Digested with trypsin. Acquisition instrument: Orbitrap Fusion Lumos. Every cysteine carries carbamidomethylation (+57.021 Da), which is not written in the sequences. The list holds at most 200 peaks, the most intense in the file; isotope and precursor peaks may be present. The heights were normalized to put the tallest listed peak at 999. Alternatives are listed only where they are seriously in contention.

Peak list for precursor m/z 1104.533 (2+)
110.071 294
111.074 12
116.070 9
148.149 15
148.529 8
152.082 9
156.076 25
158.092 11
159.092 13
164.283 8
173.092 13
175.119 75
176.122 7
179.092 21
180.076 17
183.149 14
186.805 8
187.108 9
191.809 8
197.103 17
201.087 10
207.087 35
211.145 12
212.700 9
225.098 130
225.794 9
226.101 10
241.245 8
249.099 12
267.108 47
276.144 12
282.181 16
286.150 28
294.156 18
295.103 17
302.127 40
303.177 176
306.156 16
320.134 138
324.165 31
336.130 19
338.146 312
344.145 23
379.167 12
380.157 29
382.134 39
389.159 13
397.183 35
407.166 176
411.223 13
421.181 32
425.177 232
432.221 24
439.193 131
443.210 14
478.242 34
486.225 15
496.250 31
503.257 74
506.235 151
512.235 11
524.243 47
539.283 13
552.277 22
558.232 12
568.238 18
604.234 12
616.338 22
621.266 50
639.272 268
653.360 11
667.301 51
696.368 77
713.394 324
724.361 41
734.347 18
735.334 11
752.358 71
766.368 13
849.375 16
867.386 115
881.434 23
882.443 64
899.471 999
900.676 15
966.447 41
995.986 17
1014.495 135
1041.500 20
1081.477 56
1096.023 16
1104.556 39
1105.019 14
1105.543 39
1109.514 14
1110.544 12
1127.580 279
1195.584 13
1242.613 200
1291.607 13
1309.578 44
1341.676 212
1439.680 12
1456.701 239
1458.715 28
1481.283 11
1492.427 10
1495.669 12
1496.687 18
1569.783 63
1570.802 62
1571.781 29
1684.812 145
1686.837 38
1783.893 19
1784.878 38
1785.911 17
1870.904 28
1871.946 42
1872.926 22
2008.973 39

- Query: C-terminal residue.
  R (arginine).

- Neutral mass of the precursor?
  It comes to 2207.051 Da, via (m/z − 1.00728) × 2.

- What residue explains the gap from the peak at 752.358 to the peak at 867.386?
  The two peaks differ by 115.028; this matches aspartate (D), residue mass 115.027.

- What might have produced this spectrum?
  AEHSVDIDVDIDWPIAEQR, very high

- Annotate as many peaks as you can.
  175.12 -> y1, 303.18 -> y2, 432.22 -> y3, 503.26 -> y4, 616.34 -> y5, 713.39 -> y6, 899.47 -> y7, 1014.50 -> y8, 1127.58 -> y9, 1242.61 -> y10, 1341.68 -> y11, 1456.70 -> y12, 1569.78 -> y13, 1684.81 -> y14, 1783.89 -> y15, 1870.90 -> y16, 201.09 -> b2, 338.15 -> b3, 425.18 -> b4, 524.24 -> b5, 639.27 -> b6, 752.36 -> b7, 867.39 -> b8, 966.45 -> b9, 1081.48 -> b10, 1309.58 -> b12, 1495.67 -> b13, 158.09 -> y1-NH3, 286.15 -> y2-NH3, 486.23 -> y4-NH3, 696.37 -> y6-NH3, 882.44 -> y7-NH3, 1110.54 -> y9-NH3, 1439.68 -> y12-NH3, 995.99 -> y17-NH3++, 320.13 -> b3-H2O, 407.17 -> b4-H2O, 506.24 -> b5-H2O, 621.27 -> b6-H2O, 734.35 -> b7-H2O, 849.38 -> b8-H2O, 173.09 -> a2, 397.18 -> a4, 496.25 -> a5, 724.36 -> a7, 1096.02 -> precursor-NH3++, 183.15 -> int PI-CO, 187.11 -> int SV, 197.10 -> int HS-CO, 207.09 -> int HS-H2O, 211.15 -> int PI, 225.10 -> int HS, 249.10 -> int EH-H2O, 267.11 -> int EH, 282.18 -> int PIA, 306.16 -> int HSV-H2O, 324.17 -> int HSV, 344.15 -> int DID, 411.22 -> int PIAE, 439.19 -> int HSVD, 443.21 -> int VDID, 539.28 -> int PIAEQ, 110.07 -> Imm-H, 159.09 -> Imm-W, 111.07 -> Imm-H isotope, 176.12 -> y1 isotope, 226.10 -> int HS isotope

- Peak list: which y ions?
  y1, y2, y3, y4, y5, y6, y7, y8, y9, y10, y11, y12, y13, y14, y15 and y16.

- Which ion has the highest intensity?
  m/z 899.471, ion y7, the last 7 residues (WPIAEQR), charge 1+.